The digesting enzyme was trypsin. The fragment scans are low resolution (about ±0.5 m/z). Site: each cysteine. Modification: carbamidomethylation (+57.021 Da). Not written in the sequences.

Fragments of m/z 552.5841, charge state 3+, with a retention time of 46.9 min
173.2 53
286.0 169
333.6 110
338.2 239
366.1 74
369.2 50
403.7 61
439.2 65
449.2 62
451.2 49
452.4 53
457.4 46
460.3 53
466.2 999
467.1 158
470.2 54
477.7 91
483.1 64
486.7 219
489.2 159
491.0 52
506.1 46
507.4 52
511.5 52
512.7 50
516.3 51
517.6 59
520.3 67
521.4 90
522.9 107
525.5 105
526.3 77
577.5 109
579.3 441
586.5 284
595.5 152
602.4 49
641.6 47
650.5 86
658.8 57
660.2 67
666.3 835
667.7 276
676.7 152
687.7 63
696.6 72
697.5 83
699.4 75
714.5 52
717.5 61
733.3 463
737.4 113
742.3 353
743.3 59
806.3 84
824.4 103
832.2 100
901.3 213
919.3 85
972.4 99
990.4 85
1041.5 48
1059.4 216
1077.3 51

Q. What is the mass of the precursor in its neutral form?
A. Computed: 1654.730 Da. Method: (m/z − 1.00728) × 3.

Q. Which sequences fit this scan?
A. ATMYSYDSASIQYR
Match probability: 0.99

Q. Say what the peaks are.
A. 173.2 -> b2, 286.0 -> b3-H2O, 333.6 -> y5^2+, 338.2 -> y2, 369.2 -> y6^2+, 403.7 -> y7-H2O^2+, 451.2 -> b8-H2O^2+, 460.3 -> b8^2+, 466.2 -> y3, 470.2 -> y8^2+, 486.7 -> b9-H2O^2+, 579.3 -> y4, 595.5 -> y10^2+, 666.3 -> y5, 676.7 -> y11^2+, 733.3 -> y12-H2O^2+, 737.4 -> y6, 742.3 -> y12^2+, 824.4 -> y7, 832.2 -> b7, 901.3 -> b8-H2O, 919.3 -> b8, 972.4 -> b9-H2O, 990.4 -> b9, 1059.4 -> b10-H2O, 1077.3 -> b10

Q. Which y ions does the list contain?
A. y2, y3, y4, y5, y6, y7, y8, y10, y11 and y12.